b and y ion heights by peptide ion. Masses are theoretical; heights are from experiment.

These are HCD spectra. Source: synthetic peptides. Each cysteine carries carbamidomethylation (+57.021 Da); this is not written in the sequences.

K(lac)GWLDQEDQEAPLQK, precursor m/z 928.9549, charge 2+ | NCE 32
	147.113: 16% [y1]
	258.145: 37% [b2]
	275.171: 19% [y2]
	388.255: 2% [y3]
	444.224: 97% [b3]
	485.308: 100% [y4]
	556.345: 42% [y5]
	586.765: 3% [b9++]
	593.291: 2% [y10++]
	672.335: 11% [b5]
	685.388: 15% [y6]
	735.331: 6% [b12++]
	800.394: 3% [b6]
	813.446: 4% [y7]
	928.473: 26% [y8]
	1057.516: 6% [y9]
	1300.602: 18% [y11]
	1372.602: 3% [b11]
	1413.686: 16% [y12]
	1656.786: 2% [y14]

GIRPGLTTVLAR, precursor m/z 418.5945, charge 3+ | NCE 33
	171.113: 12% [b2]
	175.119: 78% [y1]
	180.124: 3% [y3++]
	229.658: 4% [y4++]
	246.156: 31% [y2]
	327.214: 25% [b3]
	359.240: 100% [y3]
	458.309: 64% [y4]
	481.288: 47% [b5]
	542.335: 3% [y10++]
	559.356: 43% [y5]
	594.372: 44% [b6]
	660.404: 15% [y6]
	695.420: 9% [b7]
	796.468: 11% [b8]

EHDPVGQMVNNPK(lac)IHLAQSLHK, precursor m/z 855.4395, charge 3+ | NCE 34
	147.113: 41% [y1]
	267.109: 87% [b2]
	284.172: 35% [y2]
	382.136: 100% [b3]
	467.267: 10% [y8++]
	672.393: 15% [y11++]
	683.383: 21% [y6]
	763.337: 15% [b7]
	796.468: 26% [y7]
	894.377: 13% [b8]
	901.491: 14% [y15++]
	933.526: 44% [y8]
	1046.611: 20% [y9]
	1092.091: 24% [y19++]
	1343.779: 39% [y11]
	1571.865: 16% [y13]